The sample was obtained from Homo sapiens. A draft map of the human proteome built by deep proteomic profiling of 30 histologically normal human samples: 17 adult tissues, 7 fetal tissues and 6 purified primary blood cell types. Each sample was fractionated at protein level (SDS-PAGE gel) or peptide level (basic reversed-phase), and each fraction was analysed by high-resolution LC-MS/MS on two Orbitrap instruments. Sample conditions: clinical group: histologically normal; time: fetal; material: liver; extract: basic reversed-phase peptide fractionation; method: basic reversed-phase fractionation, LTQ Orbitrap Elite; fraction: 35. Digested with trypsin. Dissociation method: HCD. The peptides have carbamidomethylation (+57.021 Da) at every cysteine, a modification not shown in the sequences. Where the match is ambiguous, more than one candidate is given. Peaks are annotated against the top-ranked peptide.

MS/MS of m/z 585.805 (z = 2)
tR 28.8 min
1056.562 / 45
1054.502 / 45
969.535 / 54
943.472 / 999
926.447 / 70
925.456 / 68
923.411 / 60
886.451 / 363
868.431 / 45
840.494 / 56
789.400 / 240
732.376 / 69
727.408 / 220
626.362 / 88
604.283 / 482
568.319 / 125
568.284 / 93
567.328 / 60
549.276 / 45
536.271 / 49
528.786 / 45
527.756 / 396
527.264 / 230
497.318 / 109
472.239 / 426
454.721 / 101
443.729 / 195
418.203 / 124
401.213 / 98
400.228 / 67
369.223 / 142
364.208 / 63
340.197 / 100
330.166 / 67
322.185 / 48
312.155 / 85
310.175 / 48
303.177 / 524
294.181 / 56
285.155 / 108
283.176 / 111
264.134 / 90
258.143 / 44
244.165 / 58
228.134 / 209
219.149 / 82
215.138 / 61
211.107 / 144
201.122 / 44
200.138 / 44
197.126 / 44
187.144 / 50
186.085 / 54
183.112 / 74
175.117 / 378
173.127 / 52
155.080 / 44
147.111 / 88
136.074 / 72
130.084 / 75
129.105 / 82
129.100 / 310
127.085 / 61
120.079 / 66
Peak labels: y9 at 943.472 | y3 at 303.177 | y5 at 604.283 | y9^2 at 472.239 | y10-17^2 at 527.756 | y1 at 175.117 | y8 at 886.451 | y7 at 789.400 | y10-18^2 at 527.264 | b2 at 228.134 | y8^2 at 443.729 | b2-17 at 211.107 | y4 at 418.203 | int PGK at 283.176 | b3 at 285.155 | int GPGK at 340.197 | y9-17 at 926.447 | y6 at 732.376 | b9 at 925.456 | int GP-28 at 127.085 | b6 at 567.328 | int QG at 186.085 | y10^2 at 536.271 | b8 at 868.431 | y10-17 at 1054.502 | a2 at 200.138 | int GP at 155.080
Proposed peptides:
1. VQGPGKWDGAR | confident, 99%
PTMs: none | Elemental formula: C51H79N17O15 | Calculated mass: 1169.5942 Da | Share of listed intensity explained: 65% | Backbone bonds with an ion: 10 of 10 | Protein's organism: Homo sapiens | Precursor neutral mass: 1169.595 Da